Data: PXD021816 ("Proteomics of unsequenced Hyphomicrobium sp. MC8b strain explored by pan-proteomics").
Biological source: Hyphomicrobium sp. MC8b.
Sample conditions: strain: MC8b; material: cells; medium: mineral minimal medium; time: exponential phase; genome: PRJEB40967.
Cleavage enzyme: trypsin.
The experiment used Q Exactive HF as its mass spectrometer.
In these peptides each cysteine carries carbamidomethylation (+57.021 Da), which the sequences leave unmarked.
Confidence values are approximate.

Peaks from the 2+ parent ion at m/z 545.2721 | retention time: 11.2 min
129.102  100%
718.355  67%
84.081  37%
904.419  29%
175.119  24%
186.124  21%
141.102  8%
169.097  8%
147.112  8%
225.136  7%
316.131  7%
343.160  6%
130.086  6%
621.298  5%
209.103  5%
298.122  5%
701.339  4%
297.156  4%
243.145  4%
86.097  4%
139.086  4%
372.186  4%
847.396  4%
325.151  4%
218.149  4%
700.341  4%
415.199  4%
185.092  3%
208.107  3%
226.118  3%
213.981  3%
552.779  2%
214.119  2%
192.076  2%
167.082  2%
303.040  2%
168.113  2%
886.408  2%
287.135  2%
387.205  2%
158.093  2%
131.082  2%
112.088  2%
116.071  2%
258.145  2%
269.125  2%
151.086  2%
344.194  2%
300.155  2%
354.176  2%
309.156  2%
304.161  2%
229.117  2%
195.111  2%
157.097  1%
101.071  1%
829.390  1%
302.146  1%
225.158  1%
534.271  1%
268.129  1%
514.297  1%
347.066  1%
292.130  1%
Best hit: GKGEPSMVER - almost certain, 99%
Elemental formula: C44H76N14O16S
Precursor mass error: +1.1 ppm
Intensity explained: 57%
Bond coverage: 7 of 9
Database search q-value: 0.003
Protein: Helicase HerA-like C-terminal domain-containing protein (SAMN04488557_0730, A0A1I7MY10)
Specificity: one end was not made by the enzyme
Order not shown by the fragments: G1-K2, M7-V8
Peaks accounted for:
m/z 84.081: immonium K-NH3
m/z 112.088: immonium R-NH3
m/z 157.097: int PS-CO
m/z 158.093: y1-NH3
m/z 167.082: int PS-H2O
m/z 168.113: b2-H2O
m/z 169.097: b2-NH3
m/z 175.119: y1
m/z 185.092: int PS
m/z 186.124: b2
m/z 225.136: b3-H2O
m/z 226.118: b3-NH3
m/z 229.117: int VE
m/z 243.145: b3
m/z 287.135: y2-NH3
m/z 298.122: int PSM-H2O
m/z 302.146: y5-H2O 2+
m/z 304.161: y2
m/z 316.131: int PSM
m/z 344.194: a4
m/z 354.176: b4-H2O
m/z 372.186: b4
m/z 415.199: y7-H2O 2+
m/z 534.271: y4
m/z 621.298: y5
m/z 700.341: y6-H2O
m/z 718.355: y6
m/z 829.390: y7-H2O
m/z 847.396: y7
m/z 886.408: y8-H2O
m/z 904.419: y8